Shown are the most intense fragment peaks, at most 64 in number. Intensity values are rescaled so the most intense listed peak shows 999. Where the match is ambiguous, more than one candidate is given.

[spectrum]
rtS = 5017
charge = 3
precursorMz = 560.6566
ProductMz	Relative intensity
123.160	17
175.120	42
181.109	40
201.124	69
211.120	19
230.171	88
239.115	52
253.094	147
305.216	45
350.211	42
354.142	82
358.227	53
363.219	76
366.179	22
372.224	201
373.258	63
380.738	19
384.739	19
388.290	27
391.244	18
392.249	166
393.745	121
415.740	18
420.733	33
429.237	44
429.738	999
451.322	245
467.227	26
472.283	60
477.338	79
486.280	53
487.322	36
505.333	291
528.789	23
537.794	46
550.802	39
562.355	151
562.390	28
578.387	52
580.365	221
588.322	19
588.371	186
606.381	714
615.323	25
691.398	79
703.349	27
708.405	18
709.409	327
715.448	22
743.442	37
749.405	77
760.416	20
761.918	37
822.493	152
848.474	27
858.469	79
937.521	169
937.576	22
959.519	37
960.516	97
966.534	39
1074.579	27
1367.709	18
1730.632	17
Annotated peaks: 451.322 [y1 +K[TMTpro]], 580.365 [y2 +E], 709.409 [y3 +E], 822.493 [y4 +I], 937.521 [y5 +D], 1074.579 [y6 +H], 537.794 [y6++], 588.322 [y7++ +T], 392.249 [b1 +[TMTpro]-S], 505.333 [b2 +I], 606.381 [b3 +T], 743.442 [b4 +H], 372.224 [b4++], 858.469 [b5 +D], 429.738 [b5++], 486.280 [b6++ +I], 550.802 [b7++ +E], 615.323 [b8++ +E], 562.355 [y2-H2O], 691.398 [y3-H2O], 528.789 [y6-H2O++], 487.322 [b2-H2O], 588.371 [b3-H2O], 363.219 [b4-H2O++], 420.733 [b5-H2O++], 477.338 [a2], 578.387 [a3], 715.448 [a4], 211.120 [internal TH-CO], 239.115 [internal TH], 253.094 [internal HD], 354.142 [internal THD], 366.179 [internal HDI], 467.227 [internal ITHD], 305.216 [tag ion]
Hits: {"[TMTpro]-SITHDIEEK[TMTpro]": "very strong, 99%"}
Modifications: a TMTpro tag on the N-terminus and a TMTpro tag on K9; Chemical formula: C61[13C]14H124N14[15N]4O24; Error: +5.5 ppm; Matched intensity: 80%; Bonds covered: 8 of 8; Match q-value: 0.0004; Protein: Septin-9 (Septin9, Q80UG5); Protein's organism: Mus musculus; Observed mass: 1678.948 Da; Order not shown by the fragments: none

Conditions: Sample species: Mus musculus. Enzymatic digestion was performed using trypsin. Instrument: Orbitrap Exploris 480, HCD.